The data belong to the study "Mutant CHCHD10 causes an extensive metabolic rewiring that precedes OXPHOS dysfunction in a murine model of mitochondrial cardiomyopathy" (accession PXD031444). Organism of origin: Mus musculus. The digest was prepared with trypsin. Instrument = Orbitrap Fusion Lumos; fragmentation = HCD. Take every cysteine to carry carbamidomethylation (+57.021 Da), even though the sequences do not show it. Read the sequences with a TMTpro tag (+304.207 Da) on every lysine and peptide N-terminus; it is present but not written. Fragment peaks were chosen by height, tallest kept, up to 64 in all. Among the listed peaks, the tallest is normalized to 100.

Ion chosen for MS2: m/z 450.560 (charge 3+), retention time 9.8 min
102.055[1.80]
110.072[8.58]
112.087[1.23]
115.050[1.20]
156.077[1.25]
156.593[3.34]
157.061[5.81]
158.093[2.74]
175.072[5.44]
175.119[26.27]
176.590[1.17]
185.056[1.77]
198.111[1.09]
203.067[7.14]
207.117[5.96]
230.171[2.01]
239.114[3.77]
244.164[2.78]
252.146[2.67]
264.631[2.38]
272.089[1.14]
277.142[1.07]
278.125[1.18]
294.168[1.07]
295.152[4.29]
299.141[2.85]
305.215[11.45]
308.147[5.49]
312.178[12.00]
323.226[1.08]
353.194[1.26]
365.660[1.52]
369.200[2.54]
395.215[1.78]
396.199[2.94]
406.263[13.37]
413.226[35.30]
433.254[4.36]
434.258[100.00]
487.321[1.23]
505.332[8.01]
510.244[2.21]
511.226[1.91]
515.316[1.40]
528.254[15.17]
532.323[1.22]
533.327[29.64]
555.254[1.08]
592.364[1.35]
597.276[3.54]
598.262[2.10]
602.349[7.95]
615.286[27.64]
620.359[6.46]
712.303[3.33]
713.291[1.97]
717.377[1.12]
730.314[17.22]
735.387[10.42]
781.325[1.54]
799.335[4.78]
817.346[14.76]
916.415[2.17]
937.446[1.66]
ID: EVSDSDTHR
Assignment confidence: firm
Alternatives: -
Modifications: only the fixed ones
Chemical formula: C48[13C]7H89N15[15N]2O22
Theoretical neutral mass: 1348.6544 Da
Bond coverage: 8 of 8
Taxon: Mus musculus
Order taken from the database: none
Marked peaks:
imm E 102.055
imm H 110.072
imm R-17 112.087
y2^2 156.593
y1-17 158.093
int. SD-28 175.072
y1 175.119
int. SD-18 185.056
y3-18^2 198.111
int. SD 203.067
y3^2 207.117
int. TH 239.114
y4^2 264.631
y2-18 294.168
y2-17 295.152
y5-18^2 299.141
intact tag 305.215
y5^2 308.147
y2 312.178
y6^2 365.660
y3-18 395.215
y3-17 396.199
a1 406.263
y3 413.226
b1 434.258
a2 505.332
y4-18 510.244
y4-17 511.226
b2-18 515.316
y4 528.254
b2 533.327
a3 592.364
y5-18 597.276
y5-17 598.262
b3-18 602.349
y5 615.286
b3 620.359
y6-18 712.303
y6-17 713.291
b4-18 717.377
y6 730.314
b4 735.387
y7-18 799.335
y7 817.346
y8 916.415
b6 937.446